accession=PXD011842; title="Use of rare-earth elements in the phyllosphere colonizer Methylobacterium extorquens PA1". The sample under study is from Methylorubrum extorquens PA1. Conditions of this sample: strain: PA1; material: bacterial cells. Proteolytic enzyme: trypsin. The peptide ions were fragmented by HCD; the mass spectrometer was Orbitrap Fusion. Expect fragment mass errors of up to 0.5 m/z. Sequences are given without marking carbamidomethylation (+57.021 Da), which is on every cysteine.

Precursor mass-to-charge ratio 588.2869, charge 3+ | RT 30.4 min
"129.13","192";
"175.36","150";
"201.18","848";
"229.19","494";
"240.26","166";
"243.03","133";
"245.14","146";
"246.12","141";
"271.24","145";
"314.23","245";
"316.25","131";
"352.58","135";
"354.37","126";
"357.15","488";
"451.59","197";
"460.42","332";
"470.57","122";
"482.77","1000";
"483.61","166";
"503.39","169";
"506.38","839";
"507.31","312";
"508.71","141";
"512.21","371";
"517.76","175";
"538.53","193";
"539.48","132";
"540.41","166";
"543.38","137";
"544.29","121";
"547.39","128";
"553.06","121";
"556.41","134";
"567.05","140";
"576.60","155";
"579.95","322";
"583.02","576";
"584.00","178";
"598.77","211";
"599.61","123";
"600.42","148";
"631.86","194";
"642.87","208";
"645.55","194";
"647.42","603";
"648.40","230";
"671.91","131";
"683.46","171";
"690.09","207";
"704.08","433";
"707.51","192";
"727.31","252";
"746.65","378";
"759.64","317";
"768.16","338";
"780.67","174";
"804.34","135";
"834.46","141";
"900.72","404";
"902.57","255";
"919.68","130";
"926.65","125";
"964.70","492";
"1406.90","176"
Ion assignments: 175.36 = y1 | 201.18 = a2 | 229.19 = b2 | 357.15 = b3 | 482.77 = y8^2 | 538.53 = y9-H2O^2 | 547.39 = y9^2 | 583.02 = y10^2 | 647.42 = y11^2 | 704.08 = y12^2 | 768.16 = y13^2 | 780.67 = y6 | 964.70 = y8 | 1406.90 = y12
ID: VEQLEAEPSAMM[Oxidation]QKR
Chance of being right: 0.55
Other candidates: VEQLEAEPSAM[Oxidation]MQKR [0.40]
Species: Methylorubrum extorquens